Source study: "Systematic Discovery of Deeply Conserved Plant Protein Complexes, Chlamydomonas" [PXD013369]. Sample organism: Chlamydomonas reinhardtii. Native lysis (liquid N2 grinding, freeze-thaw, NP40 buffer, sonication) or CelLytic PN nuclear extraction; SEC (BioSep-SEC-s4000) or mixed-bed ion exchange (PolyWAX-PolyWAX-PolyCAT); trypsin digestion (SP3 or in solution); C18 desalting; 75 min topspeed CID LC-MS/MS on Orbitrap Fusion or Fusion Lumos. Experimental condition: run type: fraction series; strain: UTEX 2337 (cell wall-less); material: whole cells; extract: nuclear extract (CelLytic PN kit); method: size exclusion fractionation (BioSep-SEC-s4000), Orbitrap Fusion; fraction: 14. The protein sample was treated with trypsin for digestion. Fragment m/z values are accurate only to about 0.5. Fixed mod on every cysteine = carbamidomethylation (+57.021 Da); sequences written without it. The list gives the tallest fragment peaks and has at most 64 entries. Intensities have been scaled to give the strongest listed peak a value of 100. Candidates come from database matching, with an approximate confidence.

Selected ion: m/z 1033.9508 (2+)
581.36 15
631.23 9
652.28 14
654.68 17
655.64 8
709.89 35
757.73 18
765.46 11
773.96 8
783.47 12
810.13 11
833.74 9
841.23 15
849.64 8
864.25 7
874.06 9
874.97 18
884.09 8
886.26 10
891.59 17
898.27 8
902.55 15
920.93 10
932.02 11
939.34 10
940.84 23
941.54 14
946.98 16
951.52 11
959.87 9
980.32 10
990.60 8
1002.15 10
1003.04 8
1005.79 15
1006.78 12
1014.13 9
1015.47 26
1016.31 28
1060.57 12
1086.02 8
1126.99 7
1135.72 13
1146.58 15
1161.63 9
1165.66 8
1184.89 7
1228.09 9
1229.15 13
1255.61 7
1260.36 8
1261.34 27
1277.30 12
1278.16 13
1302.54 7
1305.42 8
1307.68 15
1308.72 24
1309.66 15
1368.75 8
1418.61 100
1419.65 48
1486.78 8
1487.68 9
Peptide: ADVDTFPCCVHLASW(+31.99)EK
Match confidence: 0.85
Mass error: -0.2 ppm; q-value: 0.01; From protein: Uncharacterized protein (CHLRE_09g388200v5, A8IZK3); Location: 41-57; Organism: Chlamydomonas reinhardtii; Measured neutral mass: 2065.887 Da; Residues whose order the peaks leave open: A1-V3, D4-T5, P7-C8, C9-V10, S14-K17
Fragment annotation:
* 581.36 = y4
* 631.23 = b6-H2O
* 652.28 = y5
* 709.89 = y11^2+
* 765.46 = y6
* 783.47 = y12^2+
* 891.59 = y14^2+
* 902.55 = y7
* 1161.63 = y9
* 1165.66 = b10
* 1302.54 = b11
* 1418.61 = y11
* 1419.65 = y11 13C
* 1486.78 = b13
* 1487.68 = b13 13C